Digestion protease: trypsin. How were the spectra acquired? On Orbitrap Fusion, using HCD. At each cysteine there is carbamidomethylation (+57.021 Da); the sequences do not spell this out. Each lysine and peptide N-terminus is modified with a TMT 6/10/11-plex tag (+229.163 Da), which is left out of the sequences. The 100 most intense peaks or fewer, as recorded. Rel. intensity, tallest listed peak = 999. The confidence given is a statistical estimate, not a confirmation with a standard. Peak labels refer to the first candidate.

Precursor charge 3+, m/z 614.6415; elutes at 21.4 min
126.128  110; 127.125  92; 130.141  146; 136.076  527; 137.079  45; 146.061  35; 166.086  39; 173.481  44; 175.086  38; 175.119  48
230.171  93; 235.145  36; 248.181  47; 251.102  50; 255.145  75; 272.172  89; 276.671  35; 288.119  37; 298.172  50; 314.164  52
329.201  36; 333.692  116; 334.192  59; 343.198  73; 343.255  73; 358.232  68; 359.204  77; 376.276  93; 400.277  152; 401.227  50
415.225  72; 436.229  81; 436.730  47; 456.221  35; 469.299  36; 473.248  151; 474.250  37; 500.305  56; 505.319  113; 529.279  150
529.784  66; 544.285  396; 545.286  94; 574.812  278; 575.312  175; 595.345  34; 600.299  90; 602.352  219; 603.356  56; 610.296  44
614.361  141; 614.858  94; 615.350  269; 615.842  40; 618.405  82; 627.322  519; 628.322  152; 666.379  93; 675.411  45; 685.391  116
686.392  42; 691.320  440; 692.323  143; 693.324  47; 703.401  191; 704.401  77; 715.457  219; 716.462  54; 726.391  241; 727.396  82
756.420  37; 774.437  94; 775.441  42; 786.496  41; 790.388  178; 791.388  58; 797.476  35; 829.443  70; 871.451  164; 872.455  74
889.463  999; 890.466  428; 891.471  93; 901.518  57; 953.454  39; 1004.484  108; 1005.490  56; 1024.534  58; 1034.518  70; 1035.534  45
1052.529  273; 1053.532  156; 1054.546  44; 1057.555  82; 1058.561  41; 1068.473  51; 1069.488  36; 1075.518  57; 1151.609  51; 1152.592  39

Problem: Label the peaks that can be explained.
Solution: 889.463 (b6), 136.076 (imm(Y)), 627.322 (y6-CH4SO), 691.320 (y6), 890.466 (b6 isotope), 544.285 (y5), 1052.529 (b7), 726.391 (y7-CH4SO), 602.352 (b3), 703.401 (b4), 790.388 (y7), 871.451 (b6-H2O), 1053.532 (b7 isotope), 628.322 (y6-CH4SO isotope), 400.277 (b2), 473.248 (y4), 130.141 (reporter ion), 692.323 (y6 isotope), 685.391 (b4-H2O), 126.128 (reporter ion), 1004.484 (y9-CH4SO), 774.437 (b5), 545.286 (y5 isotope), 891.471 (b6 2nd isotope), 230.171 (intact tag), 127.125 (reporter ion), 272.172 (y2), 727.396 (y7-CH4SO isotope), 359.204 (y3), 704.401 (b4 isotope), 255.145 (y2-NH3), 872.455 (b6-H2O isotope), 343.255 (b1), 1034.518 (b7-H2O), 1024.534 (a7), 791.388 (y7 isotope), 1075.518 (y10-CH4SO), 603.356 (b3 isotope), 1005.490 (y9-CH4SO isotope), 1068.473 (y9), 175.119 (y1), 693.324 (y6 2nd isotope), 137.079 (imm(Y) isotope), 775.441 (b5 isotope), 686.392 (b4-H2O isotope), 953.454 (y8), 288.119 (internal TAD), 474.250 (y4 isotope), 756.420 (b5-H2O), 456.221 (y4-NH3)

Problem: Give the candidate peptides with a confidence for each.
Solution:
* LGW[Oxidation]TADYVM[Oxidation]ANSPR [0.90]

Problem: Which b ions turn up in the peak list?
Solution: b1, b2, b3, b4, b5, b6 and b7.

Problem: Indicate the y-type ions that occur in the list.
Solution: y1, y2, y3, y4, y5, y6, y7, y8 and y9.

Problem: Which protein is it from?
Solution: Pherophorin domain-containing protein (CHLRE_09g396100v5, A0A2K3DD77), residues 121 to 134.

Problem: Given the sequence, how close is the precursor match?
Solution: Theoretical m/z = 614.6400, thus error = +2.5 ppm.